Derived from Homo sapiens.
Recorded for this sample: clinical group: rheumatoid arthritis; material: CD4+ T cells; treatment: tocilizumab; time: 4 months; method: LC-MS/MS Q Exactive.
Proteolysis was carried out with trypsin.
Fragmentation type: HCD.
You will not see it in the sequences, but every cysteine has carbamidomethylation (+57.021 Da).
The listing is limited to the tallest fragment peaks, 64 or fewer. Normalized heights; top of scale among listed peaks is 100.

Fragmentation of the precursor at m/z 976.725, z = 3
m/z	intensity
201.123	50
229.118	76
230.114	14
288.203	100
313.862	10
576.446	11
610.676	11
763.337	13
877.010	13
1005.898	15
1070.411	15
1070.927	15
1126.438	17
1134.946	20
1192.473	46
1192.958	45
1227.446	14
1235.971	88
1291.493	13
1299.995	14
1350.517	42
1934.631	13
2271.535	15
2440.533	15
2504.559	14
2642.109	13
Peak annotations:
- 288.203: y2
- 1235.971: y21²⁺
- 229.118: b2
- 201.123: a2
- 1192.473: y10
- 1350.517: y23²⁺
- 1134.946: y19²⁺
- 1126.438: y19-NH3²⁺
- 1005.898: y17²⁺
- 1070.411: y18²⁺
- 1227.446: y21-NH3²⁺
- 230.114: internal-TQ
- 1299.995: y22²⁺
- 1291.493: y22-NH3²⁺
- 763.337: y6
Candidate sequences:
#1 VETQSDEENGRACEMNGEECAEDLR - good
Theoretical neutral mass: 2927.1604 Da
Matched intensity: 76%
Observed mass: 2927.153 Da
Order taken from the database: V1-E2, S5-D6, N9-M15, N16-E19, C20-D23, L24-R25